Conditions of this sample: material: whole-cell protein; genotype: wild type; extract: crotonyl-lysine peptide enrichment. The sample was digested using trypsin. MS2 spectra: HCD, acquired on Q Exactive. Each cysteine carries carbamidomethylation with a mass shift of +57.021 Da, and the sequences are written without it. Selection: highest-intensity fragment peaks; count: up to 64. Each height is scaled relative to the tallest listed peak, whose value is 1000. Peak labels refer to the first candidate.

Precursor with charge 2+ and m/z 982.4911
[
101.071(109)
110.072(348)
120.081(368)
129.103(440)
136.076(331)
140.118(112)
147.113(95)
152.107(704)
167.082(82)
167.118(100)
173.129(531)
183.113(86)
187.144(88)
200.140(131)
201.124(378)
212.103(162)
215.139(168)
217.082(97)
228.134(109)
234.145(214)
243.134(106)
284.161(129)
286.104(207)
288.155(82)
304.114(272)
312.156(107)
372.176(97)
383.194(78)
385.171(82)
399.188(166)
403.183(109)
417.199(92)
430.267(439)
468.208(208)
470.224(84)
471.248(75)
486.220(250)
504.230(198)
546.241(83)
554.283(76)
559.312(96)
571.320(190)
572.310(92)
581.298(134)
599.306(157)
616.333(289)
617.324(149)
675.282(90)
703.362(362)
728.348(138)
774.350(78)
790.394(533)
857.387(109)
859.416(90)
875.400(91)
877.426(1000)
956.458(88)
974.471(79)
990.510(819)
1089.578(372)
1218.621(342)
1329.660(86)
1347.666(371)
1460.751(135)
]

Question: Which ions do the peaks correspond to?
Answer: [(147.11, "y(1) +K"), (234.15, "y(2) +S"), (430.27, "y(3) +K(cr)"), (559.31, "y(4) +E"), (616.33, "y(5) +G"), (703.36, "y(6) +S"), (790.39, "y(7) +S"), (877.43, "y(8) +S"), (990.51, "y(9) +L"), (1089.58, "y(10) +V"), (1218.62, "y(11) +E"), (1347.67, "y(12) +E"), (1460.75, "y(13) +L"), (201.12, "b(2) +SL"), (288.16, "b(3) +S"), (403.18, "b(4) +D"), (504.23, "b(5) +T"), (875.40, "b(8) +LEE"), (974.47, "b(9) +V"), (129.10, "y(1)-H2O"), (859.42, "y(8)-H2O"), (1329.66, "y(12)-H2O"), (183.11, "b(2)-H2O"), (385.17, "b(4)-H2O"), (486.22, "b(5)-H2O"), (599.31, "b(6)-H2O"), (728.35, "b(7)-H2O"), (857.39, "b(8)-H2O"), (956.46, "b(9)-H2O"), (173.13, "a(2)"), (187.14, "internal TL-CO"), (215.14, "internal TL"), (217.08, "internal DT"), (243.13, "internal LE"), (284.16, "internal K(cr)S"), (286.10, "internal SDT-H2O"), (304.11, "internal SDT"), (372.18, "internal LEE"), (383.19, "internal GEK(cr)"), (417.20, "internal LSDT"), (470.22, "internal SGEK(cr)"), (471.25, "internal LEEV")]

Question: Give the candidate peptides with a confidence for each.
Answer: SLSDTLEEVLSSSGEK(cr)SK (confidence 99%)

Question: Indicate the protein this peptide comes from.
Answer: Uncharacterized protein YqjD (yqjD, P64583), residues 16 to 33.

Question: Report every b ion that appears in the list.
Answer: b2, b3, b4, b5, b8 and b9.

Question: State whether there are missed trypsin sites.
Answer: Missed cleavages: none.

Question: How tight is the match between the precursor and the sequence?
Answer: Taking 982.4889 as the calculated m/z, the error equals +2.2 ppm.